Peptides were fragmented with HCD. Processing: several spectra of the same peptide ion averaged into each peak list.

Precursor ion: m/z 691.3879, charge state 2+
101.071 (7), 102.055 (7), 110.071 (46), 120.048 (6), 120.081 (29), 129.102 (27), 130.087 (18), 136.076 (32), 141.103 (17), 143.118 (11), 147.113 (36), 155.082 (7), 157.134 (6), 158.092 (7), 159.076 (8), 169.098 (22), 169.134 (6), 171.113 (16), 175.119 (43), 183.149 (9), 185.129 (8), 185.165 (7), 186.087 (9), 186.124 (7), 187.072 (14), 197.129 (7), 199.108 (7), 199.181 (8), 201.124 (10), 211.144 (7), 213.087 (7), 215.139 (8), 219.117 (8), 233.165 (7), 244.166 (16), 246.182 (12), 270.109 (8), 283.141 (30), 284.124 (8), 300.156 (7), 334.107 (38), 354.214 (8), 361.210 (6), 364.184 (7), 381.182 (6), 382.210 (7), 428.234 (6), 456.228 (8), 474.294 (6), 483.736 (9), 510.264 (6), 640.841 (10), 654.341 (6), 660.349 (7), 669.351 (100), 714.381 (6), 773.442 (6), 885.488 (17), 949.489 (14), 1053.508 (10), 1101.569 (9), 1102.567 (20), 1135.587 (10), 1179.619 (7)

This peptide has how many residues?
13 residues long.

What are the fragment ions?
y1 at 147.113 | y2 at 246.182 | y3 at 361.210 | y4 at 474.294 | y7 at 773.442 | b2 at 169.098 | b3 at 283.141 | b4 at 382.210 | b5 at 510.264 | y1-18 at 129.102 | y1-17 at 130.087 | a2 at 141.103 | a4 at 354.214 | int(ALD) at 300.156 | Q immonium at 101.071

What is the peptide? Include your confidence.
PANVQVALDLDVK
Confidence: 99%

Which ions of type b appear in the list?
b2, b3, b4 and b5.

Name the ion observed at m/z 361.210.
For m/z 361.210, the assignment is y3: the last 3 residues (DVK), charge 1+.

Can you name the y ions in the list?
y1, y2, y3, y4 and y7.